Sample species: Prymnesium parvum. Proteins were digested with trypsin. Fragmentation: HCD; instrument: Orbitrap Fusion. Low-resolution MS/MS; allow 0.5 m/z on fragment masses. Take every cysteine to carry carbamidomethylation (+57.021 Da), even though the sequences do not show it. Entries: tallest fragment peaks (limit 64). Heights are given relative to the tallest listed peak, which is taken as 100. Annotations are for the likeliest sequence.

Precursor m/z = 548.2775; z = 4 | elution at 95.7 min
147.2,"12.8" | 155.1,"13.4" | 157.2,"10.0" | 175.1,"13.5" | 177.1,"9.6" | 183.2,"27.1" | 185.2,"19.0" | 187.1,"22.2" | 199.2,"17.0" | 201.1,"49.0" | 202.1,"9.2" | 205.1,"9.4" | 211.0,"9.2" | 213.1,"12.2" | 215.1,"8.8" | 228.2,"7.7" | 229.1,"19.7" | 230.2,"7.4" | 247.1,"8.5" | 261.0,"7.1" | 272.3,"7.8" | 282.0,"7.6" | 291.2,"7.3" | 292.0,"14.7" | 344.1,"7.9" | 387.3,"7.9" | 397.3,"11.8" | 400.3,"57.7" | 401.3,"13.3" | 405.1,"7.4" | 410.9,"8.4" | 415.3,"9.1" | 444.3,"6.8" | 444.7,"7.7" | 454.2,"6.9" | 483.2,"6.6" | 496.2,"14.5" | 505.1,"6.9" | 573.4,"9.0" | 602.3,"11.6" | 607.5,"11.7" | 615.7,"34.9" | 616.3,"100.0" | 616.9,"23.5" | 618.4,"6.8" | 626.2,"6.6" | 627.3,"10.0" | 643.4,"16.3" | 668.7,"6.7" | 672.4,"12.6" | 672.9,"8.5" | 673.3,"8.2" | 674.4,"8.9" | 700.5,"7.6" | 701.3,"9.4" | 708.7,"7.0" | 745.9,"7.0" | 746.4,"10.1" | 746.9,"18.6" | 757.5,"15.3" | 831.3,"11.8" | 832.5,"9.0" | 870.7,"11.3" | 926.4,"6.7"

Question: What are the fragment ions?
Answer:
- 175.1: y(1)
- 272.3: y(2)
- 400.3: y(3)
- 201.1: y(3)²⁺
- 616.3: y(5)
- 444.3: y(7)²⁺
- 615.7: y(10)²⁺
- 746.4: y(12)²⁺
- 205.1: b(2)
- 415.3: b(4)
- 700.5: b(7)
- 157.2: y(1)-H2O
- 187.1: b(2)-H2O
- 397.3: b(4)-H2O
- 643.4: b(12)-H2O²⁺
- 177.1: a(2)
- 387.3: a(4)
- 672.4: y(11)²⁺ or a(7)
- 401.3: y(3) isotope

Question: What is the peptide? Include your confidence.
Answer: FGPIADVFLPMDRDTDKPR
Certainty: 99%